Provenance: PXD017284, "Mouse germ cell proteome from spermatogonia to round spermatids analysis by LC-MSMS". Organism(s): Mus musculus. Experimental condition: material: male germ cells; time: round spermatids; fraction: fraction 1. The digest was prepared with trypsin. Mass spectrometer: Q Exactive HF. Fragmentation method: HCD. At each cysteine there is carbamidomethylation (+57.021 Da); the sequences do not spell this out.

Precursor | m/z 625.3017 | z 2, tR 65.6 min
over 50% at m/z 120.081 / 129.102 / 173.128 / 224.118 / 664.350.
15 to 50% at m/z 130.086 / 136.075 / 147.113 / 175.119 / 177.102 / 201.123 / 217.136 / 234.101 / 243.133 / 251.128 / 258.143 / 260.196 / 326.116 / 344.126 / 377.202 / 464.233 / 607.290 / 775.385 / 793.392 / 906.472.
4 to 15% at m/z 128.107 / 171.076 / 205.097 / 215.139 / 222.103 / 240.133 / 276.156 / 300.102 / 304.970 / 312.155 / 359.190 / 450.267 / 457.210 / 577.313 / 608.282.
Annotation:
- y1 +K, 147.113
- y2 +E, 276.156
- y3 +T, 377.202
- y4 +S, 464.233
- y5 +L, 577.313
- y6 +S, 664.350
- y7 +E, 793.392
- y8 +L, 906.472
- b3 +(-17.03)-QTM, 344.126
- b4 +L, 457.210
- y1-18, 129.102
- y1-17, 130.086
- y2-18, 258.143
- y3-18, 359.190
- y7-18, 775.385
- b3-18, 326.116
Candidate peptides:
1) (-17.03)-QTMLESLSTEK, almost certain, 99%
Mods: cyclisation to pyroglutamate on the N-terminus
Theoretical neutral mass: 1248.5908 Da
Bonds covered: 8 of 10
Protein's organism: Mus musculus
Measured neutral mass: 1248.589 Da
Order taken from the database: Q1-M3